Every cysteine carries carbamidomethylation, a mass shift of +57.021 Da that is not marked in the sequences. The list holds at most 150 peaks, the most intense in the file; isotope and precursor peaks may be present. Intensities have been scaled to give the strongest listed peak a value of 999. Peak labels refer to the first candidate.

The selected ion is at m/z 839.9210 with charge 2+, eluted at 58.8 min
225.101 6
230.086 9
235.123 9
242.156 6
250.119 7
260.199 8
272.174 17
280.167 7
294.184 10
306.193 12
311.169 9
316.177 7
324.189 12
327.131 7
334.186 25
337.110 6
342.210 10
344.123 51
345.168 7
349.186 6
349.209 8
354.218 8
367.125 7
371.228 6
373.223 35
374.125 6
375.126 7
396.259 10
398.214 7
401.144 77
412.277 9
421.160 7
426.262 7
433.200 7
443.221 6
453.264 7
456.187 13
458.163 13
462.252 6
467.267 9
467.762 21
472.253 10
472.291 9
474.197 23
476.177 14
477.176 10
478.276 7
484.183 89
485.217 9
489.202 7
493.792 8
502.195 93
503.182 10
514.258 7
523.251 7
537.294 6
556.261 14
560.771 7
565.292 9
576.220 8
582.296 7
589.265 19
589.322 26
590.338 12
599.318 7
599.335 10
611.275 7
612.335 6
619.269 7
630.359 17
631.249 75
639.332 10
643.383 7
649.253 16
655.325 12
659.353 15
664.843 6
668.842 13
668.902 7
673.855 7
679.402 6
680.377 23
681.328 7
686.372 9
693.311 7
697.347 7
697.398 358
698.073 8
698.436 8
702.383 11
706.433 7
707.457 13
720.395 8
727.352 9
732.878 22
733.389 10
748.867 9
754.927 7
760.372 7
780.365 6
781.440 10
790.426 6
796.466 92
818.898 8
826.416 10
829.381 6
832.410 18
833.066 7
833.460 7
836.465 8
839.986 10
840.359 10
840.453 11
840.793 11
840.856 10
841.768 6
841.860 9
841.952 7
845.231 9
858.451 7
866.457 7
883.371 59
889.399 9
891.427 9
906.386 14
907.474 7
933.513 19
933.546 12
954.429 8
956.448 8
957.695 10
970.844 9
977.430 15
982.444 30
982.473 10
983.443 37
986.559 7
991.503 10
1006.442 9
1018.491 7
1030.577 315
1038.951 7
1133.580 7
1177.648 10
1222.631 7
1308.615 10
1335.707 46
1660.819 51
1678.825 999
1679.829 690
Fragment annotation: y(2) 272.174; int(VPN) 311.169; int(PHV) 334.186; b(2) 344.123; y(3) 373.223; b(3) 401.144; y(8)^2+ 467.267; a(4) 474.197; b(4)-H2O 484.183; b(4) 502.195; y(10)^2+ 589.322; b(5)-H2O 631.249; b(5) 649.253; y(12)-H2O^2+ 659.353; y(6)-NH3 680.377; y(6) 697.398; y(13)^2+ 732.878; y(7) 796.466; b(7) 883.371; y(8) 933.513; b(8) 982.444; b(8) isotope 983.443; y(9) 1030.577; y(10) 1177.648; y(12) 1335.707; p 1678.825; p isotope 1679.829
Likeliest peptide: (fo)-WEGTFPHVPNITPR
Est. probability: 0.90
Lower-ranked matches: nothing close
Elemental formula: C78H111N21O21; Intensity explained: 74%; Backbone bonds with an ion: 10 of 13; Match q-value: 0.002; Residues whose order the peaks leave open: P9-I11, P13-R14

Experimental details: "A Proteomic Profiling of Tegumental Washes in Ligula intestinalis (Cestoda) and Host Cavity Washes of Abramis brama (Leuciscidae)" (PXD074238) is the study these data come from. The study characterises the host–parasite interface between Ligula intestinalis plerocercoids and their fish host, the common bream. Proteomes of tegumental washes from the parasite surface and of body cavity washes from infected and uninfected bream were compared, with each sample run in duplicate. Recorded for this sample: extract: PBS wash with protease inhibitors. The enzyme used for digestion was trypsin. For these measurements the instrument was timsTOF Pro.